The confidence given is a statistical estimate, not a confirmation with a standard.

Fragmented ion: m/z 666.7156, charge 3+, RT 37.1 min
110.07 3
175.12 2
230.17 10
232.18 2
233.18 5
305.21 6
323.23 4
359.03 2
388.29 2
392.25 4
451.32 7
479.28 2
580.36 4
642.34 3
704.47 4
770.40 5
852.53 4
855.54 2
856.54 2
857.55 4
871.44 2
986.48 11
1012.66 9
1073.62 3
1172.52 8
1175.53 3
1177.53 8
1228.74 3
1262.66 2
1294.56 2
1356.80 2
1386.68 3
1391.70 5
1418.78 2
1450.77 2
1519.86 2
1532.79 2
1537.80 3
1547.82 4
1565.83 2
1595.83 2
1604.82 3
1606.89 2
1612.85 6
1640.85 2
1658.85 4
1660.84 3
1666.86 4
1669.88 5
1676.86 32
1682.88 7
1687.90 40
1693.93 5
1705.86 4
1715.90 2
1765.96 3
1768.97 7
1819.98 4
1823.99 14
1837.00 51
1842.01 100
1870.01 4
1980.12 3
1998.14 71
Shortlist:
* (+304.21)-SSSQEYK(+304.21)EK(+304.21) (prob. 90%)
Molecular formula: C69[13C]21H147N15[15N]6O28 | Precursor mass error: -0.1 ppm | Explained intensity: 23% | Backbone bonds with an ion: 5 of 8 | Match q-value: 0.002 | Neutral mass: 1997.125 Da
Assigned peaks: 451.32 -> y1 | 580.36 -> y2 | 1012.66 -> y3 | 1519.86 -> y7 | 1606.89 -> y8 | 392.25 -> b1 | 479.28 -> b2 | 986.48 -> b6 | 1418.78 -> b7 | 1547.82 -> b8 | 1998.14 -> prec | 305.21 -> intact tag

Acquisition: This one is from Rattus norvegicus. Sample conditions: material: hippocampus; time: young adult (8 weeks old at start); tmt mix: ethanol gavage and water gavage rats; fraction: 4. The proteins had been digested by trypsin. Measurements were performed with Q Exactive HF as the instrument.